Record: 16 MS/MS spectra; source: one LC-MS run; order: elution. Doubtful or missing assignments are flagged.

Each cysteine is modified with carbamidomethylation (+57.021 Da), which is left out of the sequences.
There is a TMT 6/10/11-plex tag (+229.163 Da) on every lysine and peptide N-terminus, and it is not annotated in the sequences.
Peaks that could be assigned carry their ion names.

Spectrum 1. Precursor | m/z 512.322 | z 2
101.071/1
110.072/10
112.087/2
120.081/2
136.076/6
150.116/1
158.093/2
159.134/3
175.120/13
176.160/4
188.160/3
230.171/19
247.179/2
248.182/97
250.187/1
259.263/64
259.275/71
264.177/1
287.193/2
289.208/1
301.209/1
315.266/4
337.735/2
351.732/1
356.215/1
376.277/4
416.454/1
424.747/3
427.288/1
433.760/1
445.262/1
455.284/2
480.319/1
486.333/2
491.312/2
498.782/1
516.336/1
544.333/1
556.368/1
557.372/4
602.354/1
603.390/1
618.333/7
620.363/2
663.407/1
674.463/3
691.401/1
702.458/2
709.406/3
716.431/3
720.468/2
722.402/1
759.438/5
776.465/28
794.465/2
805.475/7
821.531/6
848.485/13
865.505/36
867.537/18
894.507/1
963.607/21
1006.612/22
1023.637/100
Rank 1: unassigned

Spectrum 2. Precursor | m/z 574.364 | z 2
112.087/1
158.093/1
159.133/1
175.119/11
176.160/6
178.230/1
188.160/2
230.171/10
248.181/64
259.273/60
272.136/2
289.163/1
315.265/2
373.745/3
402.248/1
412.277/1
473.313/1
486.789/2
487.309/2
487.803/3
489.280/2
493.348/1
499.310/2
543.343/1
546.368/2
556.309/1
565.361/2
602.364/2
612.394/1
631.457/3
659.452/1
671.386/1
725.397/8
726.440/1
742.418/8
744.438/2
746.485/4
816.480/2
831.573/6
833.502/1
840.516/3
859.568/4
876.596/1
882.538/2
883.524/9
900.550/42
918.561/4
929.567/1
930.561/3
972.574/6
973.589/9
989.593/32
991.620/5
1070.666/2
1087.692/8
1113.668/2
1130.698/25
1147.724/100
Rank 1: no reliable match

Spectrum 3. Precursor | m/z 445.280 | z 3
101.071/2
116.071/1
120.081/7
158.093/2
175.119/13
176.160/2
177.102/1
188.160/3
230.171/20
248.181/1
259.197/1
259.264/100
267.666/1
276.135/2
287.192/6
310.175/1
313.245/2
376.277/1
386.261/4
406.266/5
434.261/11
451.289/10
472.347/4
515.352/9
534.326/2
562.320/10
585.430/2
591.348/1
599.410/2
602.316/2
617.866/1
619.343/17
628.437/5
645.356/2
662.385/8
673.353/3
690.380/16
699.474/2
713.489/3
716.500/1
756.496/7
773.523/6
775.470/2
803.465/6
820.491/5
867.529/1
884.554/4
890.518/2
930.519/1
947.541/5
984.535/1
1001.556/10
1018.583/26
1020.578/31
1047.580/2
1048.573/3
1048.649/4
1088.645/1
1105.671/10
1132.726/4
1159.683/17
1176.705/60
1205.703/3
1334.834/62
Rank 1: no confident match

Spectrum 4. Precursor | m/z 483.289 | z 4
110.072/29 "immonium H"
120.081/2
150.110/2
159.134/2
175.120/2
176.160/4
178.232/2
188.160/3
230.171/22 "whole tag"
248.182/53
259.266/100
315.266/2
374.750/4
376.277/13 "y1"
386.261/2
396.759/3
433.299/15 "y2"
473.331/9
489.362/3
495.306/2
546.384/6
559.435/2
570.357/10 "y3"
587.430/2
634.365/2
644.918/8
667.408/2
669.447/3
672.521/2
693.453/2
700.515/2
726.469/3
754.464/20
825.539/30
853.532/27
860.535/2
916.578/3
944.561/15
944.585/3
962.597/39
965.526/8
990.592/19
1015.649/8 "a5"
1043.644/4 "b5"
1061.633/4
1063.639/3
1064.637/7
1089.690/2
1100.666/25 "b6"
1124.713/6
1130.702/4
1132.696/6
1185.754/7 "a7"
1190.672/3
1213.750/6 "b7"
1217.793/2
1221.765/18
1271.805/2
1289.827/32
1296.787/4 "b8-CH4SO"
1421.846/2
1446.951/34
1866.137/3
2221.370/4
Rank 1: GKWNVGLM(+15.99)HGK
Probability correct: 95%

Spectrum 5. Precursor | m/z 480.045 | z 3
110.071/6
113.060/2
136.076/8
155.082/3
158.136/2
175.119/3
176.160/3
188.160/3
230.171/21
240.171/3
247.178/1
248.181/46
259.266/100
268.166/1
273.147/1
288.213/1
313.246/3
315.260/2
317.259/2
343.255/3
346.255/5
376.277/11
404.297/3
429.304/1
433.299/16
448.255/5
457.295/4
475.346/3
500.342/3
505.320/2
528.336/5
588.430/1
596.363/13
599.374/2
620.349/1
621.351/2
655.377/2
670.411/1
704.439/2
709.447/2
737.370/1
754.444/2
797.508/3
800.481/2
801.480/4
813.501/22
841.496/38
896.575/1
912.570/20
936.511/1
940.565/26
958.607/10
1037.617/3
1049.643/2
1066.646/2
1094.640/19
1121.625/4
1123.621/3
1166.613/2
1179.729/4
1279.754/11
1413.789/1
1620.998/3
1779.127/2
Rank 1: unknown

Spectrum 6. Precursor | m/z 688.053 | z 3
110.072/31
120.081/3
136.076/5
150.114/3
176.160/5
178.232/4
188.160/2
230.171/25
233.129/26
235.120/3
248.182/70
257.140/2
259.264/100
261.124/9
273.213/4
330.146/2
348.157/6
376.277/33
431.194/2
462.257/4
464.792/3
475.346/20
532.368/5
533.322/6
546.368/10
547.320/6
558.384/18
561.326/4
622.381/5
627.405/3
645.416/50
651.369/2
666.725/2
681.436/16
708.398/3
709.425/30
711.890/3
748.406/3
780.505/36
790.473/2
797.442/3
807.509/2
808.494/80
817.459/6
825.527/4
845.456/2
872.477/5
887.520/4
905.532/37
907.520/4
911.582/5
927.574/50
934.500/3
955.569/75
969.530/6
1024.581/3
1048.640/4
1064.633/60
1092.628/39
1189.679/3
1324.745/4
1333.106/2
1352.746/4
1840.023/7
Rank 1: no reliable match

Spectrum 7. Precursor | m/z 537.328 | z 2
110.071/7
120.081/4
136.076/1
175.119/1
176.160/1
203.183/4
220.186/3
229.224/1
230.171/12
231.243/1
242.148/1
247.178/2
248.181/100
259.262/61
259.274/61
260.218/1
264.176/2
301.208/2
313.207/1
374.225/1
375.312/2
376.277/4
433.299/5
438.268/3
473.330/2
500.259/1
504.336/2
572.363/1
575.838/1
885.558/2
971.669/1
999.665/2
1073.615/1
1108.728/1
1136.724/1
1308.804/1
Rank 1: no reliable match

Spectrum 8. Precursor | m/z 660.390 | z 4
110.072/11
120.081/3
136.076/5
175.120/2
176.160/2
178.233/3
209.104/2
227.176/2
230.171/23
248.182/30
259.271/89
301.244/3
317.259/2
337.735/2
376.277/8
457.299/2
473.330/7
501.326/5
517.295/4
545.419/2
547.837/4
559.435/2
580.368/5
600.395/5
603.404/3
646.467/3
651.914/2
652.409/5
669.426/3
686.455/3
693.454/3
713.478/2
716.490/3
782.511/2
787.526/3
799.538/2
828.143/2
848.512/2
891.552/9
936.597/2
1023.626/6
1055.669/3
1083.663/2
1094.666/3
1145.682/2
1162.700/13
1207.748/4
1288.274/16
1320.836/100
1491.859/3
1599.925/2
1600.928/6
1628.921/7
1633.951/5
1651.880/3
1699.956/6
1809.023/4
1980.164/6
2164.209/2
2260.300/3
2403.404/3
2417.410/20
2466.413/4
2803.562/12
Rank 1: no reliable match

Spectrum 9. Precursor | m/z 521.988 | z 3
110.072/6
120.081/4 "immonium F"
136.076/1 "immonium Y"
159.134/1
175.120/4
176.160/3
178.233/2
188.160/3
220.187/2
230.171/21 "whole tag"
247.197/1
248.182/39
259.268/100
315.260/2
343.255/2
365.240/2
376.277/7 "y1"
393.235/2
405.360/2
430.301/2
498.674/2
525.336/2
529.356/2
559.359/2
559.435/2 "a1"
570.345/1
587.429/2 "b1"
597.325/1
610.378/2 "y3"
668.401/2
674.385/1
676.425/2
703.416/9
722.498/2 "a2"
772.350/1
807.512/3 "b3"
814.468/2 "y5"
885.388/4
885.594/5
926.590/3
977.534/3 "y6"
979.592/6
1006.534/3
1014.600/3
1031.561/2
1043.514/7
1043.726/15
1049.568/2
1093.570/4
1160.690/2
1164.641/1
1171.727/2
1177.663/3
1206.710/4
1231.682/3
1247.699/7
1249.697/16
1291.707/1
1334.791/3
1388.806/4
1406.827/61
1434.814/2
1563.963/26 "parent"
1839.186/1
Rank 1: KYGFSFK
Probability correct: 75%

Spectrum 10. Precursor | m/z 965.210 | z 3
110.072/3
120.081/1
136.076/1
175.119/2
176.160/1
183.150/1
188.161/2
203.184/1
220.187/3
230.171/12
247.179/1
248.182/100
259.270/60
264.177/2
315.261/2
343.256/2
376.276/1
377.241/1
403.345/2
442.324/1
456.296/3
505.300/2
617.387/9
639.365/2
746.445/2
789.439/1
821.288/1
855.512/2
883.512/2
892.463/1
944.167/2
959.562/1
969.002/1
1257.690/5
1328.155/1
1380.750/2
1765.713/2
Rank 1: none found

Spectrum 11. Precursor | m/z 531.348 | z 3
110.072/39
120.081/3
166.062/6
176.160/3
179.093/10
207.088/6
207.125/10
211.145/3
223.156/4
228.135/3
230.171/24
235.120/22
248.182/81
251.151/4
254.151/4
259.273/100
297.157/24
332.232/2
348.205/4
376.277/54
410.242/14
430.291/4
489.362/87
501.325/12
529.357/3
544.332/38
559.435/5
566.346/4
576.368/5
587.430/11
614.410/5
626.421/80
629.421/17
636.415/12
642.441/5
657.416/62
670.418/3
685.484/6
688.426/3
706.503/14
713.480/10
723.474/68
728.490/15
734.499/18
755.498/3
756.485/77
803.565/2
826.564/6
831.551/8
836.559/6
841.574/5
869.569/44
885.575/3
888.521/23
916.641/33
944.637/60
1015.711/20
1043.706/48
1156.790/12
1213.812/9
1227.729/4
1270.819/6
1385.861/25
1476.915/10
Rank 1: no peptide assigned

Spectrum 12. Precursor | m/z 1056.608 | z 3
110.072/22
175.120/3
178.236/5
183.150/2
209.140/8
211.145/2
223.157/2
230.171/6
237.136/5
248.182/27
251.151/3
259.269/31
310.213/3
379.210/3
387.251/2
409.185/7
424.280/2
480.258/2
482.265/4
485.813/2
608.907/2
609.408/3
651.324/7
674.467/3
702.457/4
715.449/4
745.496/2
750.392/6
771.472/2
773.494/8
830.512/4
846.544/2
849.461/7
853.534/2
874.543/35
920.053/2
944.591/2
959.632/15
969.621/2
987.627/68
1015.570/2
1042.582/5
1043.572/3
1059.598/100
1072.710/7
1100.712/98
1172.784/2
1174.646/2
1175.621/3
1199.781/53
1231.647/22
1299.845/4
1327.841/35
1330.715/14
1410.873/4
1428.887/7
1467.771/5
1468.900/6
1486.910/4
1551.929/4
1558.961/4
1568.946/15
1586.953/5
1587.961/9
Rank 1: not identified

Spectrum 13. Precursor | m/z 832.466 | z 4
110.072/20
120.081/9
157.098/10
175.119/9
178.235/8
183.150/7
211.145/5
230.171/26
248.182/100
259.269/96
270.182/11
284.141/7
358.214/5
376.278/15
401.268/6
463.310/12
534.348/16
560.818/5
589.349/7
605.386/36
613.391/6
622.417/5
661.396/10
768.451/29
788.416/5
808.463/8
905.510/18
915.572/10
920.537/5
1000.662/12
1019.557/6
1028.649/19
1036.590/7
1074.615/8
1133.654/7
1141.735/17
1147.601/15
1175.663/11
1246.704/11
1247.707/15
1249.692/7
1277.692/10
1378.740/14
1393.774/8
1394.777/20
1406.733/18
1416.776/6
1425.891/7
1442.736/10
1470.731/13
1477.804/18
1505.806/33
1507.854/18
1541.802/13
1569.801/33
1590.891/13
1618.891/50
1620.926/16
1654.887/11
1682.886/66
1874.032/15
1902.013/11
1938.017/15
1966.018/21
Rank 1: no peptide assigned
Seems to contain ions of: GNVINM(+15.99)SSVHERIPWPLFVHYAASK [z=4] - 376.278 y1, 463.310 y2, 534.348 y3, 605.386 y4, 613.391 b4, 905.510 y6, 1147.601 b9, 1569.801 b12, 1682.886 b13, 1966.018 b15

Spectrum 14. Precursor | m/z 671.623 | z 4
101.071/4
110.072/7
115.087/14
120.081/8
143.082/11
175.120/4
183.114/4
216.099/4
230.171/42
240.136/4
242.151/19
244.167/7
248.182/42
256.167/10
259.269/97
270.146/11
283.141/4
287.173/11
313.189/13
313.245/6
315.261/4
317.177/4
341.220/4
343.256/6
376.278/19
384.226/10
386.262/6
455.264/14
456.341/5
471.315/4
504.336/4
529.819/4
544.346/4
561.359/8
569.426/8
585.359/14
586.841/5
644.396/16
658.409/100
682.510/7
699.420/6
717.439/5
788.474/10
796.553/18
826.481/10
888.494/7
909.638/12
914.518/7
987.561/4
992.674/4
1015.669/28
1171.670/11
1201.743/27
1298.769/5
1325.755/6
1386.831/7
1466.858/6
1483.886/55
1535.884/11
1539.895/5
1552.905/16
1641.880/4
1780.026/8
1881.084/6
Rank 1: unknown

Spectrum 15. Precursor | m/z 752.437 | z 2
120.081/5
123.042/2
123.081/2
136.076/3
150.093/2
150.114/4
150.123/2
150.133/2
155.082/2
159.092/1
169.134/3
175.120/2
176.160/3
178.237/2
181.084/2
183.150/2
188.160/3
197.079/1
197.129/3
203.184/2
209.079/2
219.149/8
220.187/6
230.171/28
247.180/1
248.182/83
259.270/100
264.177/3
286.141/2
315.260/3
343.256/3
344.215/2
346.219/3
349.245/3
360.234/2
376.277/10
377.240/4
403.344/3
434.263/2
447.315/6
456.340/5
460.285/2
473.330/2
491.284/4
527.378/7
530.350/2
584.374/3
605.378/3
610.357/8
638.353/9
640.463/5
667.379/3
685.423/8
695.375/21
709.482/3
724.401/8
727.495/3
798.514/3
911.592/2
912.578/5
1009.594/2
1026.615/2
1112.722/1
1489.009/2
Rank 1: none found

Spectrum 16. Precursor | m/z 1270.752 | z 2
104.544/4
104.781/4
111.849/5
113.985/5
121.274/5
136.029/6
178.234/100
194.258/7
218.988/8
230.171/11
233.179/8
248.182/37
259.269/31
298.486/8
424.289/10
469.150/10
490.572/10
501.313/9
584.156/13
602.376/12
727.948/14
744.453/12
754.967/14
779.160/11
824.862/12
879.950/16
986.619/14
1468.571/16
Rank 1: unknown

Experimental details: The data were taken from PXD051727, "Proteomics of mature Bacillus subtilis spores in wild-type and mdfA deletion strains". Material from Bacillus subtilis PY79 was analysed. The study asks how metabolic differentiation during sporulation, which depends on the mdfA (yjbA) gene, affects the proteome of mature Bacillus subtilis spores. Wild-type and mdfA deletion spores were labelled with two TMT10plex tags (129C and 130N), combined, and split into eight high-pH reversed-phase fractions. Spores lysed in 8 M urea, reduced with TCEP, alkylated with chloroacetamide, digested with LysC and trypsin, C18 desalted, TMT10plex labelled, high-pH reversed-phase fractionated into 8 fractions; nano-UPLC C18 with Orbitrap Fusion Lumos HCD data-dependent acquisition. Conditions of this sample: strain: PY79; material: mature spores; extract: high pH reversed-phase peptide fraction; fraction: 8. Peptides were produced with trypsin as the protease.